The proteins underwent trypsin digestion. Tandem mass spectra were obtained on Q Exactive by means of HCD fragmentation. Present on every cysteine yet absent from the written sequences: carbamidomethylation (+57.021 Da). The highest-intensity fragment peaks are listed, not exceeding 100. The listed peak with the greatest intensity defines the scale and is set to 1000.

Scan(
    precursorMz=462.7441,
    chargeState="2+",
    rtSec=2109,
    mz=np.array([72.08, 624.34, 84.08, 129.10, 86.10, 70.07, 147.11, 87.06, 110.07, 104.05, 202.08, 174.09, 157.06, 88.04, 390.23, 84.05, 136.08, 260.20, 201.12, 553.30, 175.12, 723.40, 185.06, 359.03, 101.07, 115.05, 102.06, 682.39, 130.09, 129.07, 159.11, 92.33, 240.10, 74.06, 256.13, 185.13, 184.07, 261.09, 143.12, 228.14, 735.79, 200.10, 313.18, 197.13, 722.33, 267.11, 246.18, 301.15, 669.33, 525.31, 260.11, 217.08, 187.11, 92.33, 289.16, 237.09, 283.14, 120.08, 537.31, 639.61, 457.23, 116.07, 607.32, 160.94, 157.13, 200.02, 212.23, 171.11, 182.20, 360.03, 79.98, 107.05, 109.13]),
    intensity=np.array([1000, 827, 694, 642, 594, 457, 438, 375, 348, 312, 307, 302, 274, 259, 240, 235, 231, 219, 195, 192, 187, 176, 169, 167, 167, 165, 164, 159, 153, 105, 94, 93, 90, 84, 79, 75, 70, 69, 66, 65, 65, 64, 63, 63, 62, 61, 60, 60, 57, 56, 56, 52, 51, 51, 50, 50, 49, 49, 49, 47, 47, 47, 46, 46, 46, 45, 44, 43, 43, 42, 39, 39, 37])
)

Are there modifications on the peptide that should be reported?
No modification to report.

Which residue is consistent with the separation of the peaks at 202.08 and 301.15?
A difference of 99.07 is observed; it matches valine (V), residue mass 99.07.

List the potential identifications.
1. NSVAYSGVK (prob. 99%)

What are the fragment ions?
- imm(V), 72.08
- imm(K-NH3), 84.08
- a1, 87.06
- y1-H2O, 129.10
- y1-NH3, 130.09
- imm(Y), 136.08
- y1, 147.11
- a2, 174.09
- b2-H2O, 184.07
- b2-NH3, 185.06
- y4-NH3^2, 187.11
- b2, 202.08
- y2, 246.18
- b3-H2O, 283.14
- b3, 301.15
- y4, 390.23
- y5, 553.30
- y6, 624.34
- y7, 723.40

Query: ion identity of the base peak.
The ion at m/z 72.08 is imm(V), corresponding to the immonium ion of valine.

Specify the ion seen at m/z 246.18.
The peak at m/z 246.18 is assigned to y2, which represents the last 2 residues (VK), charge 1+.